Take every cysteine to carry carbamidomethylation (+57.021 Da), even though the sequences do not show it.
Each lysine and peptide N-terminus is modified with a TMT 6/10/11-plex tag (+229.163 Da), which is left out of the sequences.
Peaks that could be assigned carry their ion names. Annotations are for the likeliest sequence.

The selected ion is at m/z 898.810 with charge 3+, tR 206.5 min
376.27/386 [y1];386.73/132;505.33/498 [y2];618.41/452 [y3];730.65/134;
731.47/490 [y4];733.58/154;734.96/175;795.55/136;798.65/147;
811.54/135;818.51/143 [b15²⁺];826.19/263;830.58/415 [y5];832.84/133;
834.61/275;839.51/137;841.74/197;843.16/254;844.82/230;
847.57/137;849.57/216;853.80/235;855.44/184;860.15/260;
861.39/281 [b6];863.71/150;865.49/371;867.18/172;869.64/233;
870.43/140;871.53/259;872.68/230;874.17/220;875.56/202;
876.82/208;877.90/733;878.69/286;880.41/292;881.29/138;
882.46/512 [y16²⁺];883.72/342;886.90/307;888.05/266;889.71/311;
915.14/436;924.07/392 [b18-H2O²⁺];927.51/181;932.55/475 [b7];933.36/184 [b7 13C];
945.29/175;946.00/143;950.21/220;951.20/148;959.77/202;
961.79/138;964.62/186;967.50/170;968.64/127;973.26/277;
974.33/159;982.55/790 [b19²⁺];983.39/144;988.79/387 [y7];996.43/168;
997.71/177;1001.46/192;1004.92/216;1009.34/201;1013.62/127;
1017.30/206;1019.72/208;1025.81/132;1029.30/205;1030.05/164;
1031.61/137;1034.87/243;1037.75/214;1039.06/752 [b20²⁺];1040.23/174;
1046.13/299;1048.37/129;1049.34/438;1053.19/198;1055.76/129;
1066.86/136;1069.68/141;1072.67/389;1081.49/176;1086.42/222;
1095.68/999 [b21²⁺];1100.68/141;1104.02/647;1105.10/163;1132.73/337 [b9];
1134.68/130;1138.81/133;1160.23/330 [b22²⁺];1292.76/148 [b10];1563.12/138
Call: QGEFGLASICN[Deamidated]GGGGASAVLIEK - very likely, 90%
Formula: C111[13C]8H194N28[15N]2O38S
Theoretical neutral mass: 2693.4100 Da
Matched intensity: 31%
Cleavages seen: 11 of 22
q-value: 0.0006
From protein: Acetyl-CoA acetyltransferase, mitochondrial (Acat1, P17764)
Position in protein: 401-423
Protein's organism: Rattus norvegicus

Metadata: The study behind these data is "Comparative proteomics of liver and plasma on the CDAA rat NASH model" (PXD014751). The origin of the sample is Rattus norvegicus. Conditions of this sample: strain: Han Wistar (RjHan:WI); time: 12 weeks on diet; diet: CDAA and CSAA animals mixed in one TMT plex. The peptides come from proteins digested with trypsin. Acquisition: CID on Orbitrap Fusion Lumos. Fragments were measured at unit resolution, so match them within 0.5 m/z.